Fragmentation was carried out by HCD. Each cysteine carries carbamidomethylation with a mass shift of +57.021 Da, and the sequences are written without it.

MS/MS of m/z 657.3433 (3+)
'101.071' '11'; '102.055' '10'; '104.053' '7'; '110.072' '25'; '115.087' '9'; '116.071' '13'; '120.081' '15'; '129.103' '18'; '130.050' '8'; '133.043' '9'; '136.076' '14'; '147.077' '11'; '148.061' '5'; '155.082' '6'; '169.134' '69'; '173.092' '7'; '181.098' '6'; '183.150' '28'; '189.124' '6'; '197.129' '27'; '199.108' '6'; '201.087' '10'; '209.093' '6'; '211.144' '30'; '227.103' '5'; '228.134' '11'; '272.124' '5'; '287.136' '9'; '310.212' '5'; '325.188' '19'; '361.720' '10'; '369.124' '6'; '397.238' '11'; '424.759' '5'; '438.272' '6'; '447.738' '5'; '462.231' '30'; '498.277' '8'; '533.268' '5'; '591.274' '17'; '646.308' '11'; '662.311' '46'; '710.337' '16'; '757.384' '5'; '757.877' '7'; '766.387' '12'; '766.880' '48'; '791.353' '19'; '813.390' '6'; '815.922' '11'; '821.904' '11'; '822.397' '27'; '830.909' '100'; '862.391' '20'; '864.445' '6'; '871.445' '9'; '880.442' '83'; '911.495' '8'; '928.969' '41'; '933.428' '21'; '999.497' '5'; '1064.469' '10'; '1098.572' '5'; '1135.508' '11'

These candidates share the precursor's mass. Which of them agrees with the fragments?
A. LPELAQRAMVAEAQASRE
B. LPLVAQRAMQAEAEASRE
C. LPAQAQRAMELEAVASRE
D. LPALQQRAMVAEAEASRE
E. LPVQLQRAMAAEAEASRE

Option E.

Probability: 0.99
Marked peaks: {"148.061": "y1", "462.231": "y4", "591.274": "y5", "662.311": "y6", "791.353": "y7", "862.391": "y8", "933.428": "y9", "1064.469": "y10", "1135.508": "y11", "646.308": "y12^2", "710.337": "y13^2", "766.880": "y14^2", "830.909": "y15^2", "880.442": "y16^2", "928.969": "y17^2", "211.144": "b2", "310.212": "b3", "438.272": "b4", "130.050": "y1-H2O", "287.136": "y2-NH3", "757.877": "y14-H2O^2", "821.904": "y15-H2O^2", "822.397": "y15-NH3^2", "871.445": "y16-H2O^2", "183.150": "a2", "169.134": "internal PV-CO", "173.092": "internal AE-CO", "197.129": "internal PV", "201.087": "internal AE", "228.134": "internal VQ", "272.124": "internal AAE", "325.188": "internal PVQ", "101.071": "imm(Q)", "102.055": "imm(E)", "104.053": "imm(M)"}